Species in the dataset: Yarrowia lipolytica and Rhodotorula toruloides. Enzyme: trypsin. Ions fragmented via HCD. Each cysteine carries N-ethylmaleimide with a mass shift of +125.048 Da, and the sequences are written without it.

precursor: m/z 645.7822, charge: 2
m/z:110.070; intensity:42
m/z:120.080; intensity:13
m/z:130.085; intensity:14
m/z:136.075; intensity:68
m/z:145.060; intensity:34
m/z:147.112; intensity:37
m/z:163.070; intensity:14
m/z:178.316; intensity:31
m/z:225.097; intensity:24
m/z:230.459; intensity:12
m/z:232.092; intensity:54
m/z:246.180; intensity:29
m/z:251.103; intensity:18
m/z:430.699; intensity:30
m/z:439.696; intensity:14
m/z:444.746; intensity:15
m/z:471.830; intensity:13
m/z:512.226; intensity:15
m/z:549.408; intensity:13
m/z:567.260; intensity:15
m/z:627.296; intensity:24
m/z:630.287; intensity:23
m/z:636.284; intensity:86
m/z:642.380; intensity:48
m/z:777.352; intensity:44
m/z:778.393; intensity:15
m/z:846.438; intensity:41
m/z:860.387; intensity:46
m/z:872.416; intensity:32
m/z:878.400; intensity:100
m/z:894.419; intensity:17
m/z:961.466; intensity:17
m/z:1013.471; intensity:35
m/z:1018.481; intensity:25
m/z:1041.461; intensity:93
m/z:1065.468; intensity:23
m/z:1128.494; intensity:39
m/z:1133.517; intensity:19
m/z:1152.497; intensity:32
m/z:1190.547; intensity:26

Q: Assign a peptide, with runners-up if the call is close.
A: DRTEQFTYSGS 0.99

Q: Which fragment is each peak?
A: 878.400 b7, 1041.461 b8, 136.075 Imm-Y, 232.092 y3-H2O, 860.387 b7-H2O, 777.352 b6, 1128.494 b9, 1013.471 a8, 145.060 y2-H2O, 430.699 b7-H2O++, 630.287 b5, 251.103 YS internal, 512.226 b8-H2O++, 163.070 y2, 120.080 Imm-F

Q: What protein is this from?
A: BY PROTMAP: gi|647399930|emb|CDR44914.1| RHTO0S10e03114g2_1 [Rhodosporidium toruloides] (FGENESH: predicted gene_6.272, A0A0K3CCK3, Rhodotorula toruloides), residues 169 to 179; it is shared, with other genes numbering 2.